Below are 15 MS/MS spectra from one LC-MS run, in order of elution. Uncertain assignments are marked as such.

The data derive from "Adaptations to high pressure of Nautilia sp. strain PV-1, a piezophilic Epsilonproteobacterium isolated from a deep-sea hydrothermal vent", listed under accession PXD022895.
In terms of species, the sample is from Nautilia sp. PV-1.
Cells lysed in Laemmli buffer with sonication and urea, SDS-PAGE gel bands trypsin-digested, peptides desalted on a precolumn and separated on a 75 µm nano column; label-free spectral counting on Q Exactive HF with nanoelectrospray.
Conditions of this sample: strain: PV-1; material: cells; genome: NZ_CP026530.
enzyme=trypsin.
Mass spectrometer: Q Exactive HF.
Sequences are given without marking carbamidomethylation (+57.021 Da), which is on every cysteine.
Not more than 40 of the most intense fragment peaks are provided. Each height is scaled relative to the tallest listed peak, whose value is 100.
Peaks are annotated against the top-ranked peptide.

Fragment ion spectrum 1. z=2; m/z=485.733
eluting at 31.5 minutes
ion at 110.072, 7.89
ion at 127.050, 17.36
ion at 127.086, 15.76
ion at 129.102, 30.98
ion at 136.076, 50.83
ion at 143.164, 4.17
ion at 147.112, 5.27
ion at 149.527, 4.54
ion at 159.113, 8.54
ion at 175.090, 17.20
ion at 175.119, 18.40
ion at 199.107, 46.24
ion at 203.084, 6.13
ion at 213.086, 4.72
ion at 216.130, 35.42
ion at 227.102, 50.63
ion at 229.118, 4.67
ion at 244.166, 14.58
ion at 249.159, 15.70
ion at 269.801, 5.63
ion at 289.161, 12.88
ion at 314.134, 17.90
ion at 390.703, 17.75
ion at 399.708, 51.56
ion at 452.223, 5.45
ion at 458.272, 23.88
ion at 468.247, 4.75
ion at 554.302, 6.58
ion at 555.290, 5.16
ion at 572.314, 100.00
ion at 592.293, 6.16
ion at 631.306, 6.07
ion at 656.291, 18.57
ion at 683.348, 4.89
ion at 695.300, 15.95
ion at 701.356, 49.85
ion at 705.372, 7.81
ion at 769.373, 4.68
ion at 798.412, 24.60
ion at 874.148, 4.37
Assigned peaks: y1 = 175.119; y2 = 289.161; y5 = 572.314; y6 = 701.356; y7 = 798.412; y7++ = 399.708; y5-H2O = 554.302; y5-NH3 = 555.290; y6-H2O = 683.348; y7-H2O++ = 390.703; PES internal = 314.134
ID: GDPESPVNR, probability 95%
Chemical formula: C39H63N13O16

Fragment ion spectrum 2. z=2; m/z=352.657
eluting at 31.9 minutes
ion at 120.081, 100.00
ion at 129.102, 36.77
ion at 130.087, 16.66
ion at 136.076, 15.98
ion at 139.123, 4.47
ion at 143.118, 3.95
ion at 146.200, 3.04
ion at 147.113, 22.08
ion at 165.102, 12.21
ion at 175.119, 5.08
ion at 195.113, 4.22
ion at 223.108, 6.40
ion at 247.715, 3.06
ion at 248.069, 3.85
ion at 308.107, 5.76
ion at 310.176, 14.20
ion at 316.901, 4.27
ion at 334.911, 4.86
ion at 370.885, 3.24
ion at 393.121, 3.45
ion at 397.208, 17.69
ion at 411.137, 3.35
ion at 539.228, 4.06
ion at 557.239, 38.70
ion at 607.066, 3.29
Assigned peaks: none
ID: no confident match

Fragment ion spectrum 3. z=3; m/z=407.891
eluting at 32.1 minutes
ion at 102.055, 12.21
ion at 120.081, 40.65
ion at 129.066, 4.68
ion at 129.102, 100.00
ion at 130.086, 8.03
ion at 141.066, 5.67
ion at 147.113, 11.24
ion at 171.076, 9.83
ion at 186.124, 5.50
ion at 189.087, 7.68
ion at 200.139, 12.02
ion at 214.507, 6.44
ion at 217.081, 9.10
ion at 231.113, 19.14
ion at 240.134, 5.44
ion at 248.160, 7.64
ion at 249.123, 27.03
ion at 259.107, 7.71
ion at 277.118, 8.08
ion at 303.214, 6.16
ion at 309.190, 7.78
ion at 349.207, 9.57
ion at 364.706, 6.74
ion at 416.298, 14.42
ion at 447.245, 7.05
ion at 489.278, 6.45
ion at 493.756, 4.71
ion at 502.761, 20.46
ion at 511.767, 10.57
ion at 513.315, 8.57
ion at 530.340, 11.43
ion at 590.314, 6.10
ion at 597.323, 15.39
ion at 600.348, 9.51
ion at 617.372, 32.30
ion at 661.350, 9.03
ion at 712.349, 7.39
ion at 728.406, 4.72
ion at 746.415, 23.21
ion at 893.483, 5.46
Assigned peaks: y4 = 530.340; y7 = 893.483; y7++ = 447.245; y4-NH3 = 513.315; imm E = 102.055; imm F = 120.081
ID: TNLSEFKNIR, probability 50%; alternatively something else, probability 50%

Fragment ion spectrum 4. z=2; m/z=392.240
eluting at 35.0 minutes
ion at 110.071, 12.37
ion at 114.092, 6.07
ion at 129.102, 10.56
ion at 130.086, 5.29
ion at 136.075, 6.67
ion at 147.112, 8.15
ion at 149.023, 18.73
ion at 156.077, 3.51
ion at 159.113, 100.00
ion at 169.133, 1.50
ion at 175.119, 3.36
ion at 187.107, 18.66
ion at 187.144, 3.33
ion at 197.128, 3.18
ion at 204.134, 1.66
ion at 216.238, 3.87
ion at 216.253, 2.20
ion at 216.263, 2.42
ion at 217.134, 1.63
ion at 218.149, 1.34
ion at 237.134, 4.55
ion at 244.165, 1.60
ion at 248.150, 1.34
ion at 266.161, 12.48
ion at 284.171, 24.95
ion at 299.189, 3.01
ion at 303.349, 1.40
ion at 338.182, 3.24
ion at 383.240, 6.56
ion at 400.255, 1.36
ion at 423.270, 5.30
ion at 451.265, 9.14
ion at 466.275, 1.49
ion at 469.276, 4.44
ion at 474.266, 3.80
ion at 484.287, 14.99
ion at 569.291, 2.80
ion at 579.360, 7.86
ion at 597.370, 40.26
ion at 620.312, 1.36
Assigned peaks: y1 = 147.112; y2 = 284.171; y3 = 383.240; y4 = 484.287; y5 = 597.370; y5++ = 299.189; b2 = 187.107; y1-H2O = 129.102; y1-NH3 = 130.086; y2-H2O = 266.161; y4-H2O = 466.275; y5-H2O = 579.360; a2 = 159.113; VH internal = 237.134; TVH internal = 338.182; LTVH internal = 451.265; imm H = 110.071
ID: SVLTVHK, probability 90%
Chemical formula: C35H62N10O10

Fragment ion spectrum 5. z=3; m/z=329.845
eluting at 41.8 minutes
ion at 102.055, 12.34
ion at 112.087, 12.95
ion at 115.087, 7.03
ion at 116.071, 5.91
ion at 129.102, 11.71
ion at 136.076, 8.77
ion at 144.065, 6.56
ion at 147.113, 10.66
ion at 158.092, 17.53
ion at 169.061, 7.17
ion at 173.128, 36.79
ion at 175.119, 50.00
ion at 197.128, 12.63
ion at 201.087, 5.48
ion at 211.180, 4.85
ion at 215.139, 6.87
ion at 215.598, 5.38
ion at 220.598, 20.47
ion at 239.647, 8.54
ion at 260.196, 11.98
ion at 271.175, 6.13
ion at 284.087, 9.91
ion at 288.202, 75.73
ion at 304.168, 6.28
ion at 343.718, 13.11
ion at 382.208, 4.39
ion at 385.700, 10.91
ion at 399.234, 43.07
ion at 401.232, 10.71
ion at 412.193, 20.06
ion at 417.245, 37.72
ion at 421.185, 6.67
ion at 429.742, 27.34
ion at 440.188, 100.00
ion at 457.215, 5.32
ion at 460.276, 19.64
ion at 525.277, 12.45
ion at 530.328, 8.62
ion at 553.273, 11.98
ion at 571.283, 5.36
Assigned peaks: y1 = 175.119; y2 = 288.202; y3 = 417.245; y4 = 530.328; y5++ = 343.718; y6++ = 401.232; y7++ = 429.742; b5 = 571.283; y1-NH3 = 158.092; y2-NH3 = 271.175; y3-H2O = 399.234; b2-H2O = 169.061; b3-H2O = 284.087; b4-H2O = 440.188; b4-H2O++ = 220.598; b5-H2O = 553.273; a1 = 102.055; imm R-NH3 = 112.087
ID: EGDRIEIR, probability 99%
Chemical formula: C40H70N14O15

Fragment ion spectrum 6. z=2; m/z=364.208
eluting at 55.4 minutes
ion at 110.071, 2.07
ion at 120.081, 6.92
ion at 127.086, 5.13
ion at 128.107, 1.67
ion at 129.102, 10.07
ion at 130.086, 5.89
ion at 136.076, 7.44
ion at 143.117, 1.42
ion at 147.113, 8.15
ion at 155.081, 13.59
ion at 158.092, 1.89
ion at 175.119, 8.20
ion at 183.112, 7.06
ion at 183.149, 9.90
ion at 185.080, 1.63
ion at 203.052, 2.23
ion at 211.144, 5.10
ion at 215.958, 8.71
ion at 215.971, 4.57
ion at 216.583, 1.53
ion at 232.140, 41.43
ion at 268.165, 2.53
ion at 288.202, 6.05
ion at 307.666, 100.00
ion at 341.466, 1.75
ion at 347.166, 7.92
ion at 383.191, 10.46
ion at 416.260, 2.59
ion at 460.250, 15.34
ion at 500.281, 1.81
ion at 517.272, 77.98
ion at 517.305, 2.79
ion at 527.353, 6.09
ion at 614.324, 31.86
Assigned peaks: y1 = 175.119; y2 = 232.140; y3 = 347.166; y4 = 460.250; y5 = 517.272; y6 = 614.324; y6++ = 307.666; b2 = 211.144; b3 = 268.165; y1-NH3 = 158.092; a2 = 183.149; PG-CO internal = 127.086; PG internal = 155.081; PGLD internal = 383.191
ID: LPGLDGR, probability 99%
Chemical formula: C31H54N10O10

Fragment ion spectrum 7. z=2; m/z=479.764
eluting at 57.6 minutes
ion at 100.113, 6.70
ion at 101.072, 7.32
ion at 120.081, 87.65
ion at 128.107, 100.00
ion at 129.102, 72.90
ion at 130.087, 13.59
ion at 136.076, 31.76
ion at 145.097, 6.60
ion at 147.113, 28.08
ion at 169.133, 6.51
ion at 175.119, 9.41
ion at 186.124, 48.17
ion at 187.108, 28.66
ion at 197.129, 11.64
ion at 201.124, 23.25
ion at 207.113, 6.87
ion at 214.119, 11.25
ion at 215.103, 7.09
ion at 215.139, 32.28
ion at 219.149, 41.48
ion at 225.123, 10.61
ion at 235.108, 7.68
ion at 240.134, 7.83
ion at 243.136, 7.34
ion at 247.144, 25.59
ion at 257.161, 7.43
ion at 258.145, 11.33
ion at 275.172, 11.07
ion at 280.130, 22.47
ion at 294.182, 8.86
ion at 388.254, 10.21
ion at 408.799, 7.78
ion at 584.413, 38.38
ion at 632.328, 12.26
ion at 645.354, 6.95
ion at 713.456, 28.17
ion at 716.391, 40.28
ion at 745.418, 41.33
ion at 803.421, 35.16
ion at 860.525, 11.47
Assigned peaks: none
ID: unidentified

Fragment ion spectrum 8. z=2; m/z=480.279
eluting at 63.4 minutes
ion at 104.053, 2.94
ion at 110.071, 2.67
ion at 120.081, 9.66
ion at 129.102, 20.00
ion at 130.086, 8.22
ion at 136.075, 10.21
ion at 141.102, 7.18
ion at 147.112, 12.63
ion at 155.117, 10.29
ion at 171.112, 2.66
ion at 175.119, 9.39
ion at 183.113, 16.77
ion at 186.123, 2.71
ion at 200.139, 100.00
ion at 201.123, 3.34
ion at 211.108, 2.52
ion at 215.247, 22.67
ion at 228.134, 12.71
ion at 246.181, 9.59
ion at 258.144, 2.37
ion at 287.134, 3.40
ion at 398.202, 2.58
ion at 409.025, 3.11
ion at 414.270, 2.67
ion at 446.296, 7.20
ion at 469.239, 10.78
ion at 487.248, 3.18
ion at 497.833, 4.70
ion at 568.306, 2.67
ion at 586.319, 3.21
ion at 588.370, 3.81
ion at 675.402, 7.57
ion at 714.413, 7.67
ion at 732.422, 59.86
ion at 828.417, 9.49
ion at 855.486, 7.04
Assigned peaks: y1 = 147.112; y2 = 246.181; y4 = 446.296; y6 = 588.370; y7 = 675.402; y8 = 732.422; b2 = 228.134; y1-H2O = 129.102; y1-NH3 = 130.086; y8-H2O = 714.413; b2-NH3 = 211.108; a2 = 200.139; IG internal = 171.112; SL-H2O internal = 183.113; SL internal = 201.123; IGS internal = 258.144; GSAA internal = 287.134
ID: NIGSAASLVK, probability 95%
Chemical formula: C41H74N12O14

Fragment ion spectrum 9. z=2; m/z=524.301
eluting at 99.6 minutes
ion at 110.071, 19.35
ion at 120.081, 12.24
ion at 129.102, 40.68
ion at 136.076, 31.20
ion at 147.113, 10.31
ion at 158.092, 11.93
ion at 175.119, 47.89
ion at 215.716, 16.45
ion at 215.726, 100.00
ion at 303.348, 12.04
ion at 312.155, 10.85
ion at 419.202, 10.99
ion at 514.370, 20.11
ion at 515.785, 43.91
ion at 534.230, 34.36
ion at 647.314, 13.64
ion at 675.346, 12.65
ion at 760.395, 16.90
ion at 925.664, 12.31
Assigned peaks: y1 = 175.119; y4 = 514.370; b3 = 419.202; b4 = 534.230; b5 = 647.314; b6 = 760.395; y1-NH3 = 158.092; p-NH3++ = 515.785; imm F = 120.081
ID: RFDDLLLR, probability 90%
Chemical formula: C47H78N14O13

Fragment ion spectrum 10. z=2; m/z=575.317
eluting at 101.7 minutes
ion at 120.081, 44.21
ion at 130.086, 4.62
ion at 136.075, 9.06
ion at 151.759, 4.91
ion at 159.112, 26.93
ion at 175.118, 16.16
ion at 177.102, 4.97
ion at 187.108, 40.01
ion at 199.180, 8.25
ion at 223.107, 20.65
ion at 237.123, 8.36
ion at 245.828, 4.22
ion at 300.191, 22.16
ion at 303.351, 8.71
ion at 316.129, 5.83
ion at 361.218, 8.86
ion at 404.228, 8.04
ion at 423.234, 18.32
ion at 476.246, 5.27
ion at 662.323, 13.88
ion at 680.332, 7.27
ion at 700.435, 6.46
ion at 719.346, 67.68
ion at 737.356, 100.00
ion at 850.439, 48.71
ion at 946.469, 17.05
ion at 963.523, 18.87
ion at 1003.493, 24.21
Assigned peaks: y1 = 175.118; y3 = 423.234; y6 = 680.332; y7 = 737.356; y8 = 850.439; y9 = 963.523; b2 = 187.108; b3 = 300.191; y6-H2O = 662.323; y7-H2O = 719.346; a2 = 159.112; imm F = 120.081
ID: SVILGAADTFR, probability 99%
Chemical formula: C51H84N14O16
Likely co-fragmented peptide: FGGGIGWDVSR [z=2] - y3 = 361.218; y4 = 476.246; y9 = 946.469; y10 = 1003.493

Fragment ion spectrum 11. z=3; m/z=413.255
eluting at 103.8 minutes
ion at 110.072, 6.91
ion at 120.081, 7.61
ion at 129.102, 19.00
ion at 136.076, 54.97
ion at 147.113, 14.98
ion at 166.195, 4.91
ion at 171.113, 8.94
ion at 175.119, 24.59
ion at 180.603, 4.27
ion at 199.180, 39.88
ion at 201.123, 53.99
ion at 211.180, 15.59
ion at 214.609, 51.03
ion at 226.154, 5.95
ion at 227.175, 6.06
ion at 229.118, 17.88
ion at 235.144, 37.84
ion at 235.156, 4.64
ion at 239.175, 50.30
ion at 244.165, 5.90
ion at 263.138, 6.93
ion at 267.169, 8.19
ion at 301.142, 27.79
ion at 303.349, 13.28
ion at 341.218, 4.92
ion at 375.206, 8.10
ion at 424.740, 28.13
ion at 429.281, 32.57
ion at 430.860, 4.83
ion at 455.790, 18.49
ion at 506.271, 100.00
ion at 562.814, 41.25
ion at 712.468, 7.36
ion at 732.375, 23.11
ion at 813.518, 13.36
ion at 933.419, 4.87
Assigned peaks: y1 = 147.113; y4 = 429.281; y7 = 712.468; y8 = 813.518; y9++ = 455.790; b2 = 229.118; y1-H2O = 129.102; a2 = 201.123
ID: DIVPTGLLPGKK, probability 95%
Chemical formula: C57H100N14O16

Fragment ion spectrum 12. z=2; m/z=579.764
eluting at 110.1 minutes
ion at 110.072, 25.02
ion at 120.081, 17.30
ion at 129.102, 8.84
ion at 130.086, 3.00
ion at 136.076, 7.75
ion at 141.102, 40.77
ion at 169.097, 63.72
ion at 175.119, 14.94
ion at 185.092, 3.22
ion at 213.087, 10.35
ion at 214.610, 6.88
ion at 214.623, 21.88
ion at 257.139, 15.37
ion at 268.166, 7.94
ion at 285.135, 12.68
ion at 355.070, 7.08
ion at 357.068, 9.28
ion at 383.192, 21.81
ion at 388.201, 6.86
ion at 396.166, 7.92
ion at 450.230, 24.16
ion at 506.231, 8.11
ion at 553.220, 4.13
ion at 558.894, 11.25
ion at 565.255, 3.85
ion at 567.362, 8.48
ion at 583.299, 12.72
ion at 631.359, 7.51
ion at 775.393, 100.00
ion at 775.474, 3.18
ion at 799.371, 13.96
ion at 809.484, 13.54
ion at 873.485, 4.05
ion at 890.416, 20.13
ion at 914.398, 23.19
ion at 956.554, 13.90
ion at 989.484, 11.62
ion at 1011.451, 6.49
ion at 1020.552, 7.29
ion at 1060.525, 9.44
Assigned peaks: y1 = 175.119; y5 = 583.299; y7 = 799.371; y8 = 914.398; y9 = 1011.451; y9++ = 506.231; imm F = 120.081
ID: FPDSEGFFGR, probability 95%
Chemical formula: C54H71N13O16

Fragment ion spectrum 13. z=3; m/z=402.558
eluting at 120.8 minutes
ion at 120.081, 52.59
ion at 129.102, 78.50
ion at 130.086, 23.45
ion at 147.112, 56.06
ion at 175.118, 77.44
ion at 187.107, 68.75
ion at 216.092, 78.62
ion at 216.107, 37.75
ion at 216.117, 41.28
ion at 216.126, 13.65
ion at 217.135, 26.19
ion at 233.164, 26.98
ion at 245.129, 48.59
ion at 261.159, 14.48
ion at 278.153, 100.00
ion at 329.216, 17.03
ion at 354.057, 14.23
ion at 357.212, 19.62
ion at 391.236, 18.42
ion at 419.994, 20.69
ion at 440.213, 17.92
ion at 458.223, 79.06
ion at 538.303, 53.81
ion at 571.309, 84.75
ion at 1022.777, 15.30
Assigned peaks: y1 = 147.112; y2 = 278.153; y3 = 391.236; y4 = 538.303; b4 = 458.223; b5 = 571.309; y1-H2O = 129.102; y1-NH3 = 130.086; b4-H2O = 440.213; a2 = 187.107; FI-CO internal = 233.164; PF internal = 245.129; FI internal = 261.159; KDL internal = 357.212; imm F = 120.081
ID: DVKDLPFIMK, probability 98%
Chemical formula: C56H92N12O15S

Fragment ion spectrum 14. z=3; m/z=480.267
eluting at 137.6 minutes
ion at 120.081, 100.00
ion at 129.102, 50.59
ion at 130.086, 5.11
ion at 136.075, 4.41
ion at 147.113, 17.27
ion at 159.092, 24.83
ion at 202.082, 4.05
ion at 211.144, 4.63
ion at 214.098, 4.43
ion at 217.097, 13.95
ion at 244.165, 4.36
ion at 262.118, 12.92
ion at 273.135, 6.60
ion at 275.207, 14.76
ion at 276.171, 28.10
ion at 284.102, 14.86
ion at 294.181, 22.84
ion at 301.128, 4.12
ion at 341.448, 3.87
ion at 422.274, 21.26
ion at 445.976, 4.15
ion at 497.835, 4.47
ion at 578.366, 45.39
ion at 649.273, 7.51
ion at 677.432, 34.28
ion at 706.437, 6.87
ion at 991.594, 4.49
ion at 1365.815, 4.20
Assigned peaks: none
ID: unknown

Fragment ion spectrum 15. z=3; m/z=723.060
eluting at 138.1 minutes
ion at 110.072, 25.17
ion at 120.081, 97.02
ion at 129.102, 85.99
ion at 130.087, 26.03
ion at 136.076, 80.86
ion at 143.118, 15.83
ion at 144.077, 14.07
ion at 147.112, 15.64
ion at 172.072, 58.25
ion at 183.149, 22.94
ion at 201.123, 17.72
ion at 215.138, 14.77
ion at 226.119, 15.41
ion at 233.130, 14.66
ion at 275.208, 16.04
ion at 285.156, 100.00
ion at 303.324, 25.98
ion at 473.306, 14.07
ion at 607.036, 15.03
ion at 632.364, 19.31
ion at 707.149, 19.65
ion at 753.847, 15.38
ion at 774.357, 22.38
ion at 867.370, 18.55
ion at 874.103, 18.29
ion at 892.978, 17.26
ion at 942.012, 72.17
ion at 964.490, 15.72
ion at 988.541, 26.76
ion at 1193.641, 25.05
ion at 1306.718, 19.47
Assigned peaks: y1 = 147.112; y2 = 275.208; y5 = 632.364; y10 = 1193.641; y11 = 1306.718; y16++ = 942.012; b2 = 172.072; b3 = 285.156; y1-H2O = 129.102; y1-NH3 = 130.087; a2 = 144.077; IT internal = 215.138; imm F = 120.081; imm Y = 136.076
ID: NGIVAYDKITEAFLEEVKK, probability 90%
Chemical formula: C99H159N23O31